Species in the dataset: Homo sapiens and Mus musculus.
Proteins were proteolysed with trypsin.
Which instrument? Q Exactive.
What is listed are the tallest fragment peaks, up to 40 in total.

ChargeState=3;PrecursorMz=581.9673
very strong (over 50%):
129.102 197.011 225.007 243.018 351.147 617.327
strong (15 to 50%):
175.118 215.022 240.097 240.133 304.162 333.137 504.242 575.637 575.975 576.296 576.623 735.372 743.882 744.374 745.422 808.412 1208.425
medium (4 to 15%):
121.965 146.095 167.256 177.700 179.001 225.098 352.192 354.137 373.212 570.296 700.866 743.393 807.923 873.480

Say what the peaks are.
y1 175.118
y2 304.162
y4 504.242
y5 617.327
y6 745.422
y6^2 373.212
y7 873.480
y12^2 743.882
y12-17^2 735.372
b2-18 240.133
precursor-17^3 576.296

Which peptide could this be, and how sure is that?
- KEEEVQQQKLAEER | 0.99